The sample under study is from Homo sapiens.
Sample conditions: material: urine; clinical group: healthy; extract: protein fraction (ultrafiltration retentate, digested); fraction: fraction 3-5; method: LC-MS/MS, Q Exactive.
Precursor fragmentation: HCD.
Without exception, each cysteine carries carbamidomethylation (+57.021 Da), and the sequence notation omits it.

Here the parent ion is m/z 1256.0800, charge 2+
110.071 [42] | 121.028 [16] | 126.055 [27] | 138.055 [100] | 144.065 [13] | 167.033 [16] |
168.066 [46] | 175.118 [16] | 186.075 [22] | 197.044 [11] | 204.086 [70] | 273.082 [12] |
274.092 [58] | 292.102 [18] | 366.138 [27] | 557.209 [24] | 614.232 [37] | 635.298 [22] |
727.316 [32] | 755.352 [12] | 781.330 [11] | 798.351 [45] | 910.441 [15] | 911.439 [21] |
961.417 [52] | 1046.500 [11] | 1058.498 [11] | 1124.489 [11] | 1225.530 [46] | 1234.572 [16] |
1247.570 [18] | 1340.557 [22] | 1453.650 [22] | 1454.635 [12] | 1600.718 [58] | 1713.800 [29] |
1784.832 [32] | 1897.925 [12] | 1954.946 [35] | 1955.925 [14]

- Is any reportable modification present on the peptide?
  Yes, list carbamylation on the N-terminus.

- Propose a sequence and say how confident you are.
  [Carbamyl]-DNFHGLAIFLDTYPNDETTER, very high

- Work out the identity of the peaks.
  1600.718 = y13, 961.417 = y8, 1225.530 = y10, 798.351 = b7, 110.071 = Imm-H, 614.232 = b5, 1954.946 = y17, 727.316 = b6, 1784.832 = y15, 1713.800 = y14, 557.209 = b4, 635.298 = y5, 1340.557 = y11, 1453.650 = y12, 911.439 = b8, 1247.570 = p-NH3²⁺, 175.118 = y1, 1897.925 = y16, 273.082 = b2, 781.330 = b7-NH3, 1058.498 = b9, 1046.500 = y18²⁺, 1124.489 = y9

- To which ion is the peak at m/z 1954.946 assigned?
  That peak, m/z 1954.946, is y17: the last 17 residues (GLAIFLDTYPNDETTER), charge 1+.

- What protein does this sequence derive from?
  Vesicular integral-membrane protein VIP36 (LMAN2, Q12907), residues 152 to 172.

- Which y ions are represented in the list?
  y1, y5, y8, y9, y10, y11, y12, y13, y14, y15, y16, y17 and y18.

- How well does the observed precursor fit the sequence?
  Compared with the calculated m/z (1256.0748), the error amounts to +4.2 ppm.